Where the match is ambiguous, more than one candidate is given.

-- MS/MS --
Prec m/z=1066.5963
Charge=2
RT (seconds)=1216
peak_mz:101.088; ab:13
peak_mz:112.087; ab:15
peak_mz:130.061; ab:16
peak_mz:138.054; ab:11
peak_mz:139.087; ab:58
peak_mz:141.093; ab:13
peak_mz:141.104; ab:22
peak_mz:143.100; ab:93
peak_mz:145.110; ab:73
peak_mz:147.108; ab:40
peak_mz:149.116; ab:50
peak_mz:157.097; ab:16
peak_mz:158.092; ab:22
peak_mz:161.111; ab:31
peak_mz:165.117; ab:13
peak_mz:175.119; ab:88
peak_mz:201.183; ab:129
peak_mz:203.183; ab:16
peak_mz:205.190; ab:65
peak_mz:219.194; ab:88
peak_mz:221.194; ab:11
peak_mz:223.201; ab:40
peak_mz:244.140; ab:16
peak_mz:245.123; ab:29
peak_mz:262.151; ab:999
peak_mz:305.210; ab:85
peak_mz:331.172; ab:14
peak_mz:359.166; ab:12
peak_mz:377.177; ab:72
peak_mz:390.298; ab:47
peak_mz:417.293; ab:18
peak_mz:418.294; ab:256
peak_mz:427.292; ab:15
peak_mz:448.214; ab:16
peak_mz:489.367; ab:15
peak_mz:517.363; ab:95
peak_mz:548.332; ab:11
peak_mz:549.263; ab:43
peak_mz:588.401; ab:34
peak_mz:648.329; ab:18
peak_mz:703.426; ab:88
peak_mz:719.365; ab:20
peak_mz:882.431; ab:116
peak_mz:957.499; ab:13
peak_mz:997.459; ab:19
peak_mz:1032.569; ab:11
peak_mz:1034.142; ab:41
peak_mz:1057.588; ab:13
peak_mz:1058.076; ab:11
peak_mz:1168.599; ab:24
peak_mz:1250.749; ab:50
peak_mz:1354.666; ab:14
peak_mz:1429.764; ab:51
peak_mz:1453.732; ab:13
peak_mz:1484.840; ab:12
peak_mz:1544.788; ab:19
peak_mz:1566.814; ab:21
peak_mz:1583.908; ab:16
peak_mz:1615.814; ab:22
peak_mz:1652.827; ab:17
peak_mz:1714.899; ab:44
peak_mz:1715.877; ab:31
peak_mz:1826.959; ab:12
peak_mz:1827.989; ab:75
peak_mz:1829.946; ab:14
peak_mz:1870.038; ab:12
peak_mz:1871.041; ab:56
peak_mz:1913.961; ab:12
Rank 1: [+304.2054]-IVADK[+304.2054]DYAVTAN[+0.9840]SR, very high, 99%
Modified residues: an iTRAQ 8-plex tag on the N-terminus, an iTRAQ 8-plex tag on K5 and deamidation on N12
Calculated monoisotopic mass: 2131.1735 Da
Precursor error: +2.2 ppm
Share of listed intensity explained: 68%
Bonds covered: 13 of 13
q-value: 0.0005
Peak labels:
* 112.087 = R-NH3 immonium
* 158.092 = y1-NH3
* 175.119 = y1
* 244.140 = y2-H2O
* 245.123 = y2-NH3
* 262.151 = y2
* 305.210 = whole tag
* 359.166 = y3-H2O
* 377.177 = y3
* 390.298 = a1
* 418.294 = b1
* 448.214 = y4
* 489.367 = a2
* 517.363 = b2
* 548.332 = int DK[+304.2054]
* 549.263 = y5
* 588.401 = b3
* 648.329 = y6
* 703.426 = b4
* 719.365 = y7
* 882.431 = y8
* 997.459 = y9
* 1057.588 = p-H2O 2+
* 1058.076 = p-NH3 2+
* 1250.749 = b6
* 1429.764 = y10
* 1484.840 = b8
* 1544.788 = y11
* 1583.908 = b9
* 1615.814 = y12
* 1714.899 = y13
* 1871.041 = b12

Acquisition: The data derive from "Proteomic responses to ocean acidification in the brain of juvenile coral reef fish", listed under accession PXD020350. The sample is from Acanthochromis polyacanthus. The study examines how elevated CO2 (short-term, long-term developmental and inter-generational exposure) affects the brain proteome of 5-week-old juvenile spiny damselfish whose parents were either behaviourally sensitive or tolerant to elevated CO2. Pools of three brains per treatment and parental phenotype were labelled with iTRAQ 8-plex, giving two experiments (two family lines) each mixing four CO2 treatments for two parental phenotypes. For digestion, trypsin was used. The experiment used Q Exactive HF as its mass spectrometer.